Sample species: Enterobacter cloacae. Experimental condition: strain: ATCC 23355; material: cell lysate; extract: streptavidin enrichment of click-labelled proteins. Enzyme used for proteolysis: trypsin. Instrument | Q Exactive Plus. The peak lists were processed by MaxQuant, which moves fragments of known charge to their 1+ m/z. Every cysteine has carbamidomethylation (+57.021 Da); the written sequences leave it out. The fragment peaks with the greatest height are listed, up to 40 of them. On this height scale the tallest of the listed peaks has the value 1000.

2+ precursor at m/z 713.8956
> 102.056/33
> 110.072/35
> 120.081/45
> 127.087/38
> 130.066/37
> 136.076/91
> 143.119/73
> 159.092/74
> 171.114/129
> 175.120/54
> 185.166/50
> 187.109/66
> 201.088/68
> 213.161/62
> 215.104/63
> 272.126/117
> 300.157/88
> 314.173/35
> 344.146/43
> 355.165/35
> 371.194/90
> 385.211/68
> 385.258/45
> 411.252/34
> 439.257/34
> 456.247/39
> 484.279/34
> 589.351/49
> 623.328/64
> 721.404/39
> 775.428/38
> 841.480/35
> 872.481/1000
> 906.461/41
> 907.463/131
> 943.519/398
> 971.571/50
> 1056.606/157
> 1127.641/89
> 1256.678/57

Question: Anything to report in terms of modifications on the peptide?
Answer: No.

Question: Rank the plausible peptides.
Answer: VAEALAPWGFPLR
Est. probability: 0.99
Other possibilities: none found

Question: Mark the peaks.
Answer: y(1) = 175.120; y(3) = 385.258; y(5) = 589.351; y(6) = 775.428; y(7) = 872.481; y(8) = 943.519; y(9) = 1056.606; y(10) = 1127.641; y(11) = 1256.678; b(2) = 171.114; b(3) = 300.157; b(4) = 371.194; b(5) = 484.279; a(2) = 143.119; AE internal = 201.088; AEA internal = 272.126; EAL internal = 314.173; AEAL internal = 385.211; immonium E = 102.056; immonium F = 120.081; immonium W = 159.092

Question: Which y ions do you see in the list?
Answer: y1, y3, y5, y6, y7, y8, y9, y10 and y11.

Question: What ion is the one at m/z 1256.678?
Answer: The ion y(11) accounts for m/z 1256.678: the last 11 residues (EALAPWGFPLR), charge 1+.

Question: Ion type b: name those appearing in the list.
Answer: b2, b3, b4 and b5.